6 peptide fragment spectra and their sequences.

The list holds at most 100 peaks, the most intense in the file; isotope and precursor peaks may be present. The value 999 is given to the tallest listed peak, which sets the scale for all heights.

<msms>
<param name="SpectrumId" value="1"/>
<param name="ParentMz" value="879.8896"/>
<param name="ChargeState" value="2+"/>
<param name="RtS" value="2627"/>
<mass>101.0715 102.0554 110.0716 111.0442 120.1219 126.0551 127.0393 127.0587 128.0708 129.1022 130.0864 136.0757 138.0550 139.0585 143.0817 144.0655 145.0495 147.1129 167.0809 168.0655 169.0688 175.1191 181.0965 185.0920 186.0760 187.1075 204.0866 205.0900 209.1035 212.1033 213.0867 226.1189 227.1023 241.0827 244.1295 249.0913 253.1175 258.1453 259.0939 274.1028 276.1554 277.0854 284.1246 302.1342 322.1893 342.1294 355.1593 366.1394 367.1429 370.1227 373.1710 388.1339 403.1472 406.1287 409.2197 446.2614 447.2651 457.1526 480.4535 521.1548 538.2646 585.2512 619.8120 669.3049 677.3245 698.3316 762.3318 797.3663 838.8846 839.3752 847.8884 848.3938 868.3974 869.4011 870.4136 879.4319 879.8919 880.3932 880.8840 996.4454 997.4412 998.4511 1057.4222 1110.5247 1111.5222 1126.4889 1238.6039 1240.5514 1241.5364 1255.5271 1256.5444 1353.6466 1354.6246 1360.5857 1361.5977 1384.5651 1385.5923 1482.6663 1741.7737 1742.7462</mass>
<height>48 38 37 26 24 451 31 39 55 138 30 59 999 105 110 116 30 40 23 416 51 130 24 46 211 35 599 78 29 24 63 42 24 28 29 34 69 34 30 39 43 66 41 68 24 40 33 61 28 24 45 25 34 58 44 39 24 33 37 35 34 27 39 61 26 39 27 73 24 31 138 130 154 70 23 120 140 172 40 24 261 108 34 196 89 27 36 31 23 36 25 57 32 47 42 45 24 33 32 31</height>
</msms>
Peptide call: M[Oxidation]EEDKLEAQMEYAR (confidence 0.99)
Ions assigned: y1 = 175.1191 | y3 = 409.2197 | y4 = 538.2646 | y5 = 669.3049 | y6 = 797.3663 | y7 = 868.3974 | y8 = 997.4412 | y9 = 1110.5247 | y10 2+ = 619.8120 | y11 = 1353.6466 | y11 2+ = 677.3245 | b2 = 277.0854 | b3 = 406.1287 | b4 = 521.1548 | b6 = 762.3318 | b2-CH4SO = 213.0867 | b3-CH4SO = 342.1294 | b5-CH4SO = 585.2512 | b6-CH4SO = 698.3316 | a2 = 249.0913 | precursor-CH4SO 2+ = 847.8884 | precursor 2+ = 879.8919 | internal EDK-H2O = 355.1593 | internal EDK = 373.1710 | imm(Q) = 101.0715 | imm(E) = 102.0554 | imm(Y) = 136.0757 | precursor-CH4SO 2+ isotope = 848.3938 | y7 isotope = 869.4011 | precursor 2+ isotope = 880.3932 | y8 isotope = 998.4511 | y9 isotope = 1111.5222

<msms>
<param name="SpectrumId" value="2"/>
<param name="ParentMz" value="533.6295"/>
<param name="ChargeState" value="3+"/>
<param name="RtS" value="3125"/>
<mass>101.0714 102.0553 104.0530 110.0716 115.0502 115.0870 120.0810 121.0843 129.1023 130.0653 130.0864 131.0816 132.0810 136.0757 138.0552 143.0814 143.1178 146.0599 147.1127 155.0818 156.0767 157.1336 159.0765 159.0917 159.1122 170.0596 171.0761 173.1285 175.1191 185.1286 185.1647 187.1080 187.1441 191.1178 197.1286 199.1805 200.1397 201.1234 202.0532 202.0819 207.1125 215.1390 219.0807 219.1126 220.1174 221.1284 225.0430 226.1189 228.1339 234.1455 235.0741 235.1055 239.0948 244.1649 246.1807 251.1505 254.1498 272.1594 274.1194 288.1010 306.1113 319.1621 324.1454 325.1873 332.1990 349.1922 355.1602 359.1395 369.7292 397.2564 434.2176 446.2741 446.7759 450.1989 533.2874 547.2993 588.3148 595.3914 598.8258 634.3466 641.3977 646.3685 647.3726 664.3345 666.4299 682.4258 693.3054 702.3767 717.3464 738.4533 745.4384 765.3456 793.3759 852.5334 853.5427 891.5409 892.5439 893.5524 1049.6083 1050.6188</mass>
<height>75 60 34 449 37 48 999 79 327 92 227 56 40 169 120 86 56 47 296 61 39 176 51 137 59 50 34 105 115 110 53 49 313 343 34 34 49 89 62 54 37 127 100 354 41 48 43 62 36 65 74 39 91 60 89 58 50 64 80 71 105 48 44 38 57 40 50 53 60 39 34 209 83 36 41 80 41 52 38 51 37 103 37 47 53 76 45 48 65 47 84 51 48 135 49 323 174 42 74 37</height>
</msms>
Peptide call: FALAM[Oxidation]SAPQAHLVVK (confidence 0.99)
Protein match: rRNA methyltransferase 2, mitochondrial (Mrm2, Q9VDT6)
Ions assigned: y1 = 147.1127 | y2 = 246.1807 | y3 2+ = 173.1285 | y5 = 595.3914 | y6 = 666.4299 | y8 = 891.5409 | y8 2+ = 446.2741 | y10 = 1049.6083 | y11 2+ = 598.8258 | y12 2+ = 634.3466 | b2 = 219.1126 | b3 = 332.1990 | y1-H2O = 129.1023 | y1-NH3 = 130.0864 | a2 = 191.1178 | internal SA-CO = 131.0816 | internal AL-CO = 157.1336 | internal SA = 159.0765 | internal AL = 185.1286 | internal AM[Oxidation] = 219.0807 | internal PQ = 226.1189 | internal M[Oxidation]S = 235.0741 | internal HL = 251.1505 | internal AM[Oxidation]S-H2O = 288.1010 | internal AM[Oxidation]S = 306.1113 | internal PQAH = 434.2176 | internal PQAHL = 547.2993 | internal PQAHLV = 646.3685 | imm(Q) = 101.0714 | imm(M) = 104.0530 | imm(H) = 110.0716 | imm(F) = 120.0810 | imm(F) isotope = 121.0843 | b2 isotope = 220.1174 | y8 2+ isotope = 446.7759 | internal PQAHLV isotope = 647.3726 | y8 isotope = 892.5439 | y8 2nd isotope = 893.5524 | y10 isotope = 1050.6188

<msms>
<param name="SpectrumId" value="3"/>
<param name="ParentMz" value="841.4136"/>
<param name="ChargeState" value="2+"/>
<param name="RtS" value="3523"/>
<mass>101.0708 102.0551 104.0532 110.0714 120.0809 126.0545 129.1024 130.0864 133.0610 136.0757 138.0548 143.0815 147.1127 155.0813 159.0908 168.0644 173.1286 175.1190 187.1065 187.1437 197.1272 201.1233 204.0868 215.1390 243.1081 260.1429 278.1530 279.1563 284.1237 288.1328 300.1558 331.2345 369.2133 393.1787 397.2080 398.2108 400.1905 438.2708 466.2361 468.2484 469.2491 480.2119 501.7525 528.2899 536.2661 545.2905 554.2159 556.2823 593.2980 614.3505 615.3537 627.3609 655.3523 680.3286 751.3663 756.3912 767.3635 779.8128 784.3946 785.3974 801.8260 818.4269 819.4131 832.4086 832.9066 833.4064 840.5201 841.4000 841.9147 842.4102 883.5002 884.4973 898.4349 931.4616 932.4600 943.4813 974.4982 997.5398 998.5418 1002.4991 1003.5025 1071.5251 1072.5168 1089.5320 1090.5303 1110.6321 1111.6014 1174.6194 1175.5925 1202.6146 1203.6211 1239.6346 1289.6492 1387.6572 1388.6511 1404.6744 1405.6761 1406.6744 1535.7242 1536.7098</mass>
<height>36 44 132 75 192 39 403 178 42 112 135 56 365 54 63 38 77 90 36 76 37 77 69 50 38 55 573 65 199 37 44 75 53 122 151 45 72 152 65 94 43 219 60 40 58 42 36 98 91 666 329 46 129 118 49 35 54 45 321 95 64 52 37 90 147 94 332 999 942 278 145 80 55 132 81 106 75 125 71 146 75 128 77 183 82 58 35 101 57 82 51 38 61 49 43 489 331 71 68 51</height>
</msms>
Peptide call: RNEGVVEFASLSDMK (confidence 0.99)
Protein match: Serine-arginine protein 55 (B52, P26686)
Ions assigned: y1 = 147.1127 | y2 = 278.1530 | y3 = 393.1787 | y4 = 480.2119 | y5 = 593.2980 | y6 = 680.3286 | y7 = 751.3663 | y8 = 898.4349 | b3 = 400.1905 | b5 = 556.2823 | b6 = 655.3523 | b7 = 784.3946 | b8 = 931.4616 | b8 2+ = 466.2361 | b9 = 1002.4991 | b9 2+ = 501.7525 | b10 = 1089.5320 | b11 = 1202.6146 | b12 = 1289.6492 | b13 = 1404.6744 | b14 = 1535.7242 | y1-H2O = 129.1024 | y1-NH3 = 130.0864 | y2-H2O = 260.1429 | b7-NH3 = 767.3635 | b10-H2O = 1071.5251 | b10-H2O 2+ = 536.2661 | b13-NH3 = 1387.6572 | a5 = 528.2899 | a6 = 627.3609 | a9 = 974.4982 | a11 = 1174.6194 | precursor-H2O 2+ = 832.4086 | precursor-NH3 2+ = 832.9066 | internal SL-CO = 173.1286 | internal SL = 201.1233 | imm(E) = 102.0551 | imm(M) = 104.0532 | imm(F) = 120.0809 | y2 isotope = 279.1563 | b7 isotope = 785.3974 | precursor-NH3 2+ isotope = 833.4064 | b8 isotope = 932.4600 | b9 isotope = 1003.5025 | b10 isotope = 1090.5303 | b11 isotope = 1203.6211 | b13-NH3 isotope = 1388.6511 | b13 isotope = 1405.6761 | b13 2nd isotope = 1406.6744

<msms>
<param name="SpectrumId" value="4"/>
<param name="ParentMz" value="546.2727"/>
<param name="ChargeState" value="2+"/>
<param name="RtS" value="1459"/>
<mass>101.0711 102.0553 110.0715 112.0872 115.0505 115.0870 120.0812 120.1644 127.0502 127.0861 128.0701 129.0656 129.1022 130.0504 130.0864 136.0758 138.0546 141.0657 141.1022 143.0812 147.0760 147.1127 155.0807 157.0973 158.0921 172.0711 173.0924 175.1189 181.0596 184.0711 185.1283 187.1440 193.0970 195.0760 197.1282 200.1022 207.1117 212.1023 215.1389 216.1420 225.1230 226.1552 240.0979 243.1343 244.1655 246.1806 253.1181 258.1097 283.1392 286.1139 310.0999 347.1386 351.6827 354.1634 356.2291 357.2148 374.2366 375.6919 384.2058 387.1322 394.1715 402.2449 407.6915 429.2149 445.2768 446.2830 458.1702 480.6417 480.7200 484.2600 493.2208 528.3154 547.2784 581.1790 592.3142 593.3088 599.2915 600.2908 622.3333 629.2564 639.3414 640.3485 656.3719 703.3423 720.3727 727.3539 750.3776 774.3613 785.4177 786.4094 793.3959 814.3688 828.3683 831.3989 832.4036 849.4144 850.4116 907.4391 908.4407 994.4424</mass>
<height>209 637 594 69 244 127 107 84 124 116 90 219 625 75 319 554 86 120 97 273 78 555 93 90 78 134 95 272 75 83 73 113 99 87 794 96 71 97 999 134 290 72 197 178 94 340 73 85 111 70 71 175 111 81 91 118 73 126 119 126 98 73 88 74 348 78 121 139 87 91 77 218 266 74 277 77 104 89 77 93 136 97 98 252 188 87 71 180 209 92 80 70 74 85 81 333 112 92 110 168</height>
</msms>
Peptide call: ELEQM[Oxidation]AQVK (confidence 0.99)
Protein match: RE07395p (CG3641, Q8SZC1)
Ions assigned: y1 = 147.1127 | y2 = 246.1806 | y3 = 374.2366 | y4 = 445.2768 | y5 = 592.3142 | y6 = 720.3727 | y7 = 849.4144 | b2 = 243.1343 | y1-H2O = 129.1022 | y1-NH3 = 130.0864 | y3-H2O = 356.2291 | y3-NH3 = 357.2148 | y5-CH4SO = 528.3154 | y6-CH4SO = 656.3719 | y6-NH3 = 703.3423 | y7-CH4SO = 785.4177 | y7-H2O = 831.3989 | b2-H2O = 225.1230 | b3-H2O = 354.1634 | b5-H2O = 629.2564 | a1 = 102.0553 | a2 = 215.1389 | internal QM[Oxidation]A = 347.1386 | imm(Q) = 101.0711 | a2 isotope = 216.1420 | y4 isotope = 446.2830 | y7-H2O isotope = 832.4036 | y7 isotope = 850.4116

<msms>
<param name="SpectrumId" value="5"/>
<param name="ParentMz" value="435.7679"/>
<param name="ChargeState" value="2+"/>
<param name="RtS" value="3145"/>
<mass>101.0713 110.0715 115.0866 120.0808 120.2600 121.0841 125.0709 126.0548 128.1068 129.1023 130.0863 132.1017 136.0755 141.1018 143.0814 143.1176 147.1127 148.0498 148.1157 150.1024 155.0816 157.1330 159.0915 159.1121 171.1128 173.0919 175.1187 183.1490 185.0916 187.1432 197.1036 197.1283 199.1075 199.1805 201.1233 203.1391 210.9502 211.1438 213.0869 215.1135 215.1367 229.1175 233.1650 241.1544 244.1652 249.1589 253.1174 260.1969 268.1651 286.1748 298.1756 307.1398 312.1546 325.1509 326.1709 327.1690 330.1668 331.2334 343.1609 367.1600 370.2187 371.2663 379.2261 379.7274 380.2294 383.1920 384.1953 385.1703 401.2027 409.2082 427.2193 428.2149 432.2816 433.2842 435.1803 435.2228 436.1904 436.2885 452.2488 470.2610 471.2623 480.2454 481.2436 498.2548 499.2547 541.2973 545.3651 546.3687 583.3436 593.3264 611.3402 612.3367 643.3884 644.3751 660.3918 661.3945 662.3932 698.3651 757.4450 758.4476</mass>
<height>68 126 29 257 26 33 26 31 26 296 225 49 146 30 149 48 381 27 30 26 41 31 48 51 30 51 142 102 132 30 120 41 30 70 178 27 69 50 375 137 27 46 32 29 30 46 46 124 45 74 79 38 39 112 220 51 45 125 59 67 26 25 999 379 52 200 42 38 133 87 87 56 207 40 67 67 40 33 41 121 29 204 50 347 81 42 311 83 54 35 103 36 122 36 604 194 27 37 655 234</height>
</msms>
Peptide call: IPDITAIK (confidence 0.99)
Ions assigned: y1 = 147.1127 | y2 = 260.1969 | y3 = 331.2334 | y4 = 432.2816 | y5 = 545.3651 | y6 = 660.3918 | y7 = 757.4450 | y7 2+ = 379.2261 | b2 = 211.1438 | b3 = 326.1709 | b6 = 611.3402 | y1-H2O = 129.1023 | y1-NH3 = 130.0863 | y7-H2O 2+ = 370.2187 | b6-H2O = 593.3264 | a2 = 183.1490 | a3 = 298.1756 | a6 = 583.3436 | internal TA-H2O = 155.0816 | internal TA = 173.0919 | internal PD-CO = 185.0916 | internal IT-CO = 187.1432 | internal IT-H2O = 197.1283 | internal DI-CO = 201.1233 | internal PD = 213.0869 | internal IT = 215.1367 | internal DI = 229.1175 | internal ITA-H2O = 268.1651 | internal ITA = 286.1748 | internal DIT-H2O = 312.1546 | internal DIT = 330.1668 | internal DITA = 401.2027 | internal PDIT = 427.2193 | internal PDITA = 498.2548 | y1 isotope = 148.1157 | y7 2+ isotope = 379.7274 | y7 2+ 2nd isotope = 380.2294 | y4 isotope = 433.2842 | internal PDITA isotope = 499.2547 | y5 isotope = 546.3687 | y6 isotope = 661.3945 | y6 2nd isotope = 662.3932 | y7 isotope = 758.4476

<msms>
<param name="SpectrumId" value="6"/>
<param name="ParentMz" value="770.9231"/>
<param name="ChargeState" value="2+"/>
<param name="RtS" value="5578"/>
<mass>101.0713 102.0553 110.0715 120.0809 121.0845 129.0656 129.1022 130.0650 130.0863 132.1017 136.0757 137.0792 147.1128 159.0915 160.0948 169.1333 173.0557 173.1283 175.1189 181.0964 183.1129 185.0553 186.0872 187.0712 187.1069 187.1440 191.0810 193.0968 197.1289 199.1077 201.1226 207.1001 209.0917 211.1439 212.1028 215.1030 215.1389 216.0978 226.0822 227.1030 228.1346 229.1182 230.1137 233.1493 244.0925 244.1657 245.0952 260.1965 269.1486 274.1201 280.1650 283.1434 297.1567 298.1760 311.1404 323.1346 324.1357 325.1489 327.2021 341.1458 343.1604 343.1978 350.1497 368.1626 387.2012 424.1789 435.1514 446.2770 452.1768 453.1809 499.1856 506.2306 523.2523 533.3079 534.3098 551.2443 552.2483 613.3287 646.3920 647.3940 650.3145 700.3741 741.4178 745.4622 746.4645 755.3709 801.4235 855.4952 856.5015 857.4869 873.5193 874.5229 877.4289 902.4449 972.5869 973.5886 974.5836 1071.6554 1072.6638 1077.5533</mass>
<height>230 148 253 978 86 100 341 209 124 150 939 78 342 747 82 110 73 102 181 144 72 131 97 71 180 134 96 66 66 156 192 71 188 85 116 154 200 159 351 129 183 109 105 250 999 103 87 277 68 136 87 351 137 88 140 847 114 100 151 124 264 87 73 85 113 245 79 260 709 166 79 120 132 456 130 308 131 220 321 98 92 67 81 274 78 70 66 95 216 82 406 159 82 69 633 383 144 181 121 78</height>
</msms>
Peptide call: EPNEVVQVLSWLK (confidence 0.99)
Protein match: Centromere/kinetochore protein zw10 (Zw10, Q9W4X9)
Ions assigned: y1 = 147.1128 | y2 = 260.1965 | y3 = 446.2770 | y4 = 533.3079 | y5 = 646.3920 | y6 = 745.4622 | y7 = 873.5193 | y8 = 972.5869 | y9 = 1071.6554 | b2 = 227.1030 | b3 = 341.1458 | y1-H2O = 129.1022 | y1-NH3 = 130.0863 | b2-H2O = 209.0917 | b3-H2O = 323.1346 | b4-H2O = 452.1768 | b5-H2O = 551.2443 | b6-H2O = 650.3145 | b10-H2O = 1077.5533 | a1 = 102.0553 | a2 = 199.1077 | internal NEV-H2O = 325.1489 | internal VVQ = 327.2021 | internal NEV = 343.1604 | internal LSW = 387.2012 | imm(Q) = 101.0713 | imm(W) = 159.0915 | imm(W) isotope = 160.0948 | b3-H2O isotope = 324.1357 | b4-H2O isotope = 453.1809 | y4 isotope = 534.3098 | b5-H2O isotope = 552.2483 | y5 isotope = 647.3940 | y6 isotope = 746.4645 | y7 isotope = 874.5229 | y8 isotope = 973.5886 | y8 2nd isotope = 974.5836 | y9 isotope = 1072.6638

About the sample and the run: Sample: Drosophila melanogaster. Digested with trypsin. Recorded with HCD fragmentation (instrument: Q Exactive).